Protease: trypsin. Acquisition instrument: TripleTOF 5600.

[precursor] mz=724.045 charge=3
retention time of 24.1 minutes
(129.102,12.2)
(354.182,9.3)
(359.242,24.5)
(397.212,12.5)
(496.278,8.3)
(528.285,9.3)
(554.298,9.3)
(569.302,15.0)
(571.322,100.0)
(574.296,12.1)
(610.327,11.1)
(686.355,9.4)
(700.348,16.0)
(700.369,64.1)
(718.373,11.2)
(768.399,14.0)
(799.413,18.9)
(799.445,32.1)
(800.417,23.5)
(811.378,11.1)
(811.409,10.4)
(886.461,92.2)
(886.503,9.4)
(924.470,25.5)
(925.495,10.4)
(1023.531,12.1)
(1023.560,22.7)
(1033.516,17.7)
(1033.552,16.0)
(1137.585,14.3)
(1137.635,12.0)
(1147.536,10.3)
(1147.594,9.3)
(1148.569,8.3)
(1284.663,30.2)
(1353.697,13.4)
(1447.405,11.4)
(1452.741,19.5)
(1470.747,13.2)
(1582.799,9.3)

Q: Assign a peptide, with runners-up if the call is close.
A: GVADGKPADLVNFSVEPDIAR (99%)

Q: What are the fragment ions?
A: y3 at 359.242; y5 at 571.322; y6 at 700.369; y7 at 799.445; y8 at 886.461; y9 at 1033.516; y10 at 1147.594; y10++ at 574.296; b6 at 528.285; b9 at 811.409; b10 at 924.470; b11 at 1023.560; b12 at 1137.585; b12++ at 569.302; b13 at 1284.663; b14++ at 686.355; b15 at 1470.747; b16++ at 800.417; y5-NH3 at 554.298; b14-H2O at 1353.697; b15-H2O at 1452.741; b16-NH3 at 1582.799; a2 at 129.102; p-NH3+++ at 718.373; PADL internal at 397.212; PADLV internal at 496.278; PADLVN internal at 610.327

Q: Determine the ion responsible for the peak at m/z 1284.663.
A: m/z 1284.663 is labelled b13, which refers to the first 13 residues (GVADGKPADLVNF), charge 1+.

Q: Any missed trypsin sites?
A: No, none.